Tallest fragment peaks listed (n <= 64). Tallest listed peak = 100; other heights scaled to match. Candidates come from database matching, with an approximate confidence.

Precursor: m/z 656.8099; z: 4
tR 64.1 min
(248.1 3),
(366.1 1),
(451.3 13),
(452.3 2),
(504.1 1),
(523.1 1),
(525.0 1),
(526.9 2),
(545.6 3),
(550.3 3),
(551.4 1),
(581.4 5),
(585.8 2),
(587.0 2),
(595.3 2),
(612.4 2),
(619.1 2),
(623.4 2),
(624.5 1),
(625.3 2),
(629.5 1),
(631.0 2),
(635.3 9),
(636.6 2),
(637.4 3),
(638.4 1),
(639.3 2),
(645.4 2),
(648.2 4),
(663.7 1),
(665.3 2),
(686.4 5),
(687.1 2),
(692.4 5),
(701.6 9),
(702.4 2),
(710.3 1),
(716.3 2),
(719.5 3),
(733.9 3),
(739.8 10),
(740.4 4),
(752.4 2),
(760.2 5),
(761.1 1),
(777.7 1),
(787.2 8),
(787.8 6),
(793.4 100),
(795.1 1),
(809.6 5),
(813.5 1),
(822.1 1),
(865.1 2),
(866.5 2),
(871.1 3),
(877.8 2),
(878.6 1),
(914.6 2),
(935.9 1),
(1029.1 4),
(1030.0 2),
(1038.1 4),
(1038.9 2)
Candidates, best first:
* SC[Carbamidomethyl]C[Carbamidomethyl]DYALHVDITHWNDSVK[TMTpro] - firm
Mass error: -0.6 ppm; Share of listed intensity explained: 62%; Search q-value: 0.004; Taxon: Homo sapiens; Measured neutral mass: 2623.210 Da; Order not fixed by the main ion series: S1-C2, Y5-H8, D10-T12, H13-W14, N15-D16
Peak annotations: 248.1 b(2)+ | 451.3 y(1)+ | 452.3 y(1)+ M+1 | 550.3 y(2)+ | 551.4 y(2)+ M+1 | 595.3 y(7)++ | 637.4 y(3)+ | 638.4 y(3)+ M+1 | 701.6 y(15)+++ | 739.8 y(16)+++ | 760.2 y(10)++ | 787.2 b(13)++ or y(17)-H2O+++ | 793.4 y(17)+++ | 809.6 y(11)++ | 866.5 y(5)+ | 1029.1 b(17)-H2O++ | 1038.1 b(17)++

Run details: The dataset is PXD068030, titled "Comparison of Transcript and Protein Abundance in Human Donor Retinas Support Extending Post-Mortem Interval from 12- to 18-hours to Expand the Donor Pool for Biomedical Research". The material is from Homo sapiens. Recorded for this sample: material: retina (macular punch inferior to fovea); mixed in multiplex: post-mortem interval 12 h and 18 h, 7 donors; fraction: high pH fraction 22% acetonitrile. Enzyme: trypsin. Fragmentation: CID; instrument: Orbitrap Eclipse. Expect fragment mass errors of up to 0.5 m/z.